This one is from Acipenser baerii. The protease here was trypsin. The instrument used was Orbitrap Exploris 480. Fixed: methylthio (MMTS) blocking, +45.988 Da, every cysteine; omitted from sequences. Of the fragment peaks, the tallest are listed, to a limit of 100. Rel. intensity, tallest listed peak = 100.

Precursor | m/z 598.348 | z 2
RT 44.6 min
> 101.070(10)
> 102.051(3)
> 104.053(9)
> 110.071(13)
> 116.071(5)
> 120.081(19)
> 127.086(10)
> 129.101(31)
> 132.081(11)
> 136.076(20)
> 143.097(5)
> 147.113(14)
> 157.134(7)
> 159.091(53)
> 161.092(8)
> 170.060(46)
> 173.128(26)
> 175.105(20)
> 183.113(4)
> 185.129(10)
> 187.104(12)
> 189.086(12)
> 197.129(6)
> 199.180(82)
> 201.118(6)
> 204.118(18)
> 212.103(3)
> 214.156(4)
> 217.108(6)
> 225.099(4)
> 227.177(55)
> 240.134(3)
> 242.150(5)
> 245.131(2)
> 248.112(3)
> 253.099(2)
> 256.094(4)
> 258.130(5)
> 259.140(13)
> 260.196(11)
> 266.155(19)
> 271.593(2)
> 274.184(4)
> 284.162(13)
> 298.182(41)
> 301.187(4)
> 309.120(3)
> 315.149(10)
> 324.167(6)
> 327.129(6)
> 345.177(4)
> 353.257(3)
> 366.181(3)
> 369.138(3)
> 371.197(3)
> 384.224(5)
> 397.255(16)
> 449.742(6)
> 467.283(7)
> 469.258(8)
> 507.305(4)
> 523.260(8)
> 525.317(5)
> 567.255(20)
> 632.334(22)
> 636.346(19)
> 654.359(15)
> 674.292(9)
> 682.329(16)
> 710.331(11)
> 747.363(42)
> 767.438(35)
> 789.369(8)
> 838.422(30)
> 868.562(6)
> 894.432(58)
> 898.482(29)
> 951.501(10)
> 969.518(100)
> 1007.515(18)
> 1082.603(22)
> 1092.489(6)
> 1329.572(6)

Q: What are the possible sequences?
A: LLAMLEQHKI, confident

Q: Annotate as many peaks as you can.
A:
| m/z | ion |
|---|---|
| 969.52 | y8 |
| 199.18 | a2 |
| 227.18 | b2 |
| 767.44 | y6 |
| 898.48 | y7 |
| 1082.60 | y9 |
| 636.35 | y5-H2O |
| 397.26 | y3 |
| 654.36 | y5 |
| 110.07 | immonium H |
| 260.20 | y2 |
| 101.07 | immonium Q |
| 951.50 | y8-H2O |
| 104.05 | immonium M |
| 523.26 | internal-EQHK |
| 449.74 | y7²⁺ |
| 384.22 | y6²⁺ |
| 525.32 | y4 |
| 507.31 | y4-H2O |

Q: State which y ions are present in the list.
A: y2, y3, y4, y5, y6, y7, y8 and y9.